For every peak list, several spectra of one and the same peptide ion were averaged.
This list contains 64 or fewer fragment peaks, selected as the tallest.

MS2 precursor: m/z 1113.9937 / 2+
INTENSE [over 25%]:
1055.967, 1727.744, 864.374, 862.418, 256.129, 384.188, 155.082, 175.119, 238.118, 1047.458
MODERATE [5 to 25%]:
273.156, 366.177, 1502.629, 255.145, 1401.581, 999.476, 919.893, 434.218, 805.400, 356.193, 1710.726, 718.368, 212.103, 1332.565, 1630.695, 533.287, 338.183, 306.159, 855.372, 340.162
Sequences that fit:
1) PGTQPQTC[Carbamidomethyl]PTC[Carbamidomethyl]HGSGQVQMR [very strong]
Formula: C88H143N31O31S3; Explained intensity: 44%; Organism: Escherichia coli; Order taken from the database: P1-G2, P5-C11, G15-Q16
Identified fragments: b2 = 155.08, y1 = 175.12, b3-H2O = 238.12, b3 = 256.13, y2 = 306.16, a4 = 356.19, b4-H2O = 366.18, b4 = 384.19, y3 = 434.22, y4 = 533.29, y6 = 718.37, y7 = 805.40, y8 = 862.42, y9 = 999.48

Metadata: Taxonomy: Escherichia coli. Acquired with HCD fragmentation.